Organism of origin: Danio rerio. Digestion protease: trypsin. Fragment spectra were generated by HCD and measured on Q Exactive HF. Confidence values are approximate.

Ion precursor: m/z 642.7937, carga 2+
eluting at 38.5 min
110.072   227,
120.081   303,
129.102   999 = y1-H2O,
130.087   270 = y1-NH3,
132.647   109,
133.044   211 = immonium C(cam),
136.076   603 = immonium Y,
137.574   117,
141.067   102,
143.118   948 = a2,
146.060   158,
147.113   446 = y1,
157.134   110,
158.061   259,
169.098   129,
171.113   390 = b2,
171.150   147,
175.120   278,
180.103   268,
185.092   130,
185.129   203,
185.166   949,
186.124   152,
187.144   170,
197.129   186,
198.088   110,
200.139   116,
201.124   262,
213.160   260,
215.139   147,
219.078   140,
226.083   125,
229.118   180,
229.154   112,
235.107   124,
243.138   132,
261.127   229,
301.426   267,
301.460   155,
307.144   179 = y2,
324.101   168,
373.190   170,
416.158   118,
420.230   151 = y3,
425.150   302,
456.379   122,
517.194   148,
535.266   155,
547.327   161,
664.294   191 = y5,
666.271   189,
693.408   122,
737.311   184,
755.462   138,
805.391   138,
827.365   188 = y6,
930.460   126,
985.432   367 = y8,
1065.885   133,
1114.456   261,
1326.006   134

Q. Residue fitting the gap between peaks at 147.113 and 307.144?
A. With a residue mass of 160.031, cysteine (C) with carbamidomethylation matches the gap of 160.031.

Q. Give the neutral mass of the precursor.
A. Applying (m/z − 1.00728) × 2 yields 1283.573 Da.

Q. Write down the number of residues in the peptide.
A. 11 residues long.

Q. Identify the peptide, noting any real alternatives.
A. GIEGTYEDLC[Carbamidomethyl]K 0.99

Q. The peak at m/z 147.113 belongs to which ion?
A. Identity of m/z 147.113: y1 - the last residue (K), charge 1+.

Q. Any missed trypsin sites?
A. Count: 0.

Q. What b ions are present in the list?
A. b2.

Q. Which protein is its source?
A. Long-chain-fatty-acid--CoA ligase 1b isoform X1 (acsl1b, A0AC58H651), residues 615 to 625.